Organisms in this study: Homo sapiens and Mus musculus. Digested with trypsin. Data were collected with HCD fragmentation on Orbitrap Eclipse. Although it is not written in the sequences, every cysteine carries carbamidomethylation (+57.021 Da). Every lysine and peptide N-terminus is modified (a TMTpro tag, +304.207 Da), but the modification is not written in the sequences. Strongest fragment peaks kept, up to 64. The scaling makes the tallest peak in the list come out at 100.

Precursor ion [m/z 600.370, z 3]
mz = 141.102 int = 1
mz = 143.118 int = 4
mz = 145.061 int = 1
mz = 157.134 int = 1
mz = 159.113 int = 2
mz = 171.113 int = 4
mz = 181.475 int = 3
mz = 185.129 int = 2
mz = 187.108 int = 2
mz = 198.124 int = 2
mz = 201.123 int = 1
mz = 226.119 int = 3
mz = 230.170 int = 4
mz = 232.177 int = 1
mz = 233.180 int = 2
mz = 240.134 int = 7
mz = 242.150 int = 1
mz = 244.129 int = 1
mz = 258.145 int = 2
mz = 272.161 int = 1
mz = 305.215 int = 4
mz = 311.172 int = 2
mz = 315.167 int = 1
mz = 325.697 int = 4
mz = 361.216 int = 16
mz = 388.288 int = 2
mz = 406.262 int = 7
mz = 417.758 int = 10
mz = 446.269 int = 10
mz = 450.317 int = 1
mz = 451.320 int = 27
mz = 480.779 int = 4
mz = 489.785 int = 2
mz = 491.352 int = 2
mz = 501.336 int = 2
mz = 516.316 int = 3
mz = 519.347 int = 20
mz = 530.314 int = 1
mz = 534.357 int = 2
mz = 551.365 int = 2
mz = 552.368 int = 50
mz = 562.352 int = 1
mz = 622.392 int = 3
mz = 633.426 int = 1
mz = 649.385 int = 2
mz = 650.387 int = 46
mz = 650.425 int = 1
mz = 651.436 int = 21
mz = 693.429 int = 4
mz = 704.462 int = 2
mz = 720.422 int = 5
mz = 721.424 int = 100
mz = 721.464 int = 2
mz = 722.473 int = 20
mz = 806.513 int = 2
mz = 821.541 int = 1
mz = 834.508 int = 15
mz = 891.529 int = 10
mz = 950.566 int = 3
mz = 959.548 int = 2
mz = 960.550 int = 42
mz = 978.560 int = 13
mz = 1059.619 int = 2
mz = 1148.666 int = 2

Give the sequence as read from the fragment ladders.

The 3+ precursor ion, m/z 600.370, has neutral mass 1798.088 Da.

y series, C-terminal residue first, counted from water plus a proton (19.018):
y1 451.320: +432.302 = K(+304.21)
y2 552.368: +101.048 = T
y3 651.436: +99.068 = V
y4 722.473: +71.037 = A
y5 821.541: +99.068 = V
How far from the last y ion to MH+? 977.55 = a gap that this step does not resolve

In the b series, reading runs from the N-terminus and begins at a proton (1.007):
b1 406.262: +405.255 = T with the terminal +304.21
b2 519.347: +113.085 = L/I
b3 650.387: +131.040 = M
b4 721.424: +71.037 = A
b5 834.508: +113.084 = L/I
b6 891.529: +57.021 = G
b7 978.560: +87.031 = S
b9 1148.666: +170.106 = possibly A + V, or G + L/I
Step from the final b ion to the whole peptide (MH+ - H2O): 632.42 = a gap that this step does not resolve

The peptide matched here is TLMALGSVAVTK; its mass is calculated as 1798.088 Da. Note that the steps do not separate L from I.

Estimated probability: 0.99
Annotated peaks: 143.118 [internal LG-CO], 145.061 [internal GS], 157.134 [internal AL-CO], 159.113 [internal SV-CO], 171.113 [internal LG], 185.129 [internal AL], 187.108 [internal SV], 201.123 [internal VT], 226.119 [internal GSV-H2O], 240.134 [internal LGS-H2O], 242.150 [internal ALG], 244.129 [internal GSV], 258.145 [internal LGS], 272.161 [internal AVT], 305.215 [tag ion], 315.167 [internal GSVA], 406.262 [b1], 451.320 [y1], 491.352 [a2], 501.336 [b2-H2O], 519.347 [b2], 534.357 [y2-H2O], 552.368 [y2], 622.392 [a3], 633.426 [y3-H2O], 650.387 [b3], 651.436 [y3], 693.429 [a4], 704.462 [y4-H2O], 721.424 [b4], 722.473 [y4], 806.513 [a5], 821.541 [y5], 834.508 [b5], 891.529 [b6], 950.566 [a7], 960.550 [b7-H2O], 978.560 [b7], 1059.619 [b8-H2O], 1148.666 [b9]